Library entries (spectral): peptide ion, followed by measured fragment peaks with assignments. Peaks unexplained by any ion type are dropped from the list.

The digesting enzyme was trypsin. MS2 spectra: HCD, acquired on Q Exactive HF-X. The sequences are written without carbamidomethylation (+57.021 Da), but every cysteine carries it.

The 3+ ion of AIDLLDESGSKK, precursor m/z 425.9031
102.0566 3 E immonium
129.1041 16 y1-H2O
130.0880 8 y1-NH3
147.1148 18 y1
157.1356 100 a2
185.1310 38 b2
275.2119 2 y2
300.1595 8 b3
342.2094 4 IDL internal
419.2674 4 y4
432.2329 7 y8++
488.7776 3 y9++
506.2997 8 y5
546.2903 6 y10++
635.3440 9 y6
732.3602 3 y7-H2O
750.3718 26 y7
863.4581 20 y8
Match confidence: firm

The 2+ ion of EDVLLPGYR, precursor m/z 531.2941
136.0777 63 Y immonium
158.0942 8 y1-NH3
175.1214 26 y1
227.0694 9 b2-H2O
245.0801 28 b2
326.1393 8 b3-H2O
344.1497 21 b3
439.2238 11 b4-H2O
475.2350 8 y4-NH3
492.2632 100 y4
522.2902 27 parent-H2O++
605.3494 33 y5
718.4363 29 y6
817.5069 8 y7
Match confidence: firm

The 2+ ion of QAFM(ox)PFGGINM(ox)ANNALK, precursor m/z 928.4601
101.0728 13 a1
120.0825 72 F immonium
129.1040 22 y1-H2O
130.0884 14 y1-NH3
147.1149 31 y1
172.1103 15 a2
182.0949 14 b2-H2O
200.1054 40 b2
260.1997 17 y2
302.1541 16 PFG internal
329.1645 14 b3-H2O
330.1485 69 b3-NH3
331.2383 16 y3
347.1762 84 b3
366.1524 15 AFM(ox) internal
445.2837 17 y4
476.2017 47 b4-H2O
477.1868 65 b4-NH3
494.2126 45 b4
630.3655 13 y6
681.8523 47 y13++
891.4453 24 y8
896.4625 14 parent-CH4SO++
896.9564 18 parent-CH4SO++ iso1
919.4499 31 parent-H2O++
1054.5741 18 y11-CH4SO
1118.5746 41 y11
1265.6523 13 y12
1298.7009 45 y13-CH4SO
1299.7052 47 y13-CH4SO iso1
1362.7015 100 y13
Match confidence: firm

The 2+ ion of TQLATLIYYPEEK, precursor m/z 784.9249
129.1040 31 y1-H2O
130.0882 11 y1-NH3
136.0776 39 Y immonium
147.1149 22 y1
230.1167 100 b2
276.1596 10 y2
343.2019 34 b3
502.2570 75 y4
665.3232 23 y5
828.3878 26 y6
941.4743 26 y7
1054.5592 12 y8
1226.6503 19 y10
1339.7367 19 y11
Match confidence: firm